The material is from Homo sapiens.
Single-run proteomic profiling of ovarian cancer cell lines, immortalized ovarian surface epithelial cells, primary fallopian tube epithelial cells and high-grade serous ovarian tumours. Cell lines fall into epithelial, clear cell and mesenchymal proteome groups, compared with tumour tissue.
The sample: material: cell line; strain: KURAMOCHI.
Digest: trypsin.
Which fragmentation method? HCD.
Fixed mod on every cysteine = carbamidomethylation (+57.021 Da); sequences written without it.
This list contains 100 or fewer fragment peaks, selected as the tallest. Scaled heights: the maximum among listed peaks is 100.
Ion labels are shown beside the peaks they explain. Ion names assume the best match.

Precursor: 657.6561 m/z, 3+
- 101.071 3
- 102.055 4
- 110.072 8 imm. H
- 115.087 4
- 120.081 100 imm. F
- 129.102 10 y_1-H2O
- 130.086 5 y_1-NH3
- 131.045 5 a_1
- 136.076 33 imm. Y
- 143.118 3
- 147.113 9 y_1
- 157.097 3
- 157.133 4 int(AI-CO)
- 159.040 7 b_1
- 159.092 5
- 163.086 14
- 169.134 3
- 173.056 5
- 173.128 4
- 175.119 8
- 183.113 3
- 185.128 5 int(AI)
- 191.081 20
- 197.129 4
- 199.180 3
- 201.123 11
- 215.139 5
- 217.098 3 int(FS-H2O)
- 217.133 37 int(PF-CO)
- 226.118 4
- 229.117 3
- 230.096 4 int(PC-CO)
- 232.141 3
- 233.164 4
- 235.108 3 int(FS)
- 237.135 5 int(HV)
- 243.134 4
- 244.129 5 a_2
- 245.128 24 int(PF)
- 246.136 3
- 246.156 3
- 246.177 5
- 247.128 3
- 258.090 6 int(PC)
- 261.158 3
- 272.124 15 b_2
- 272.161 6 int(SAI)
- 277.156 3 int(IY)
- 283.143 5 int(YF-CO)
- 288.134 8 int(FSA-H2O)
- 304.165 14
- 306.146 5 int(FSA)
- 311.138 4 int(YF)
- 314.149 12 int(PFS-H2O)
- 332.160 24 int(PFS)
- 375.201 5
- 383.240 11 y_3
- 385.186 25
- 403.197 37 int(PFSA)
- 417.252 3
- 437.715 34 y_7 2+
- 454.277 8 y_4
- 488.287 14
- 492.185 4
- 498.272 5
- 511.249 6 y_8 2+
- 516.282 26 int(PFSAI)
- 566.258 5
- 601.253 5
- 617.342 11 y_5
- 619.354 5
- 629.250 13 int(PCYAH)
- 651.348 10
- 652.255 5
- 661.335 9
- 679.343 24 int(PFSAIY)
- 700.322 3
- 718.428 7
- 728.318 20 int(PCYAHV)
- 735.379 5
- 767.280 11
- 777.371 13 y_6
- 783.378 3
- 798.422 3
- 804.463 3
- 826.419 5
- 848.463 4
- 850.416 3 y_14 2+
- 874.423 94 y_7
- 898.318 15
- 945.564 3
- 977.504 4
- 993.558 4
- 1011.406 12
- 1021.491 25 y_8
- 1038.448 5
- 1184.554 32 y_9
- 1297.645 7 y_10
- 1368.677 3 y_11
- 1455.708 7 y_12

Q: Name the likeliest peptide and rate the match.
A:
* (+43.01)-DIPFSAIYFPCYAHVK - 0.99

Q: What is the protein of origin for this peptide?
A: Electrogenic aspartate/glutamate antiporter SLC25A13, mitochondrial (SLC25A13, Q9UJS0), residues 493 to 508.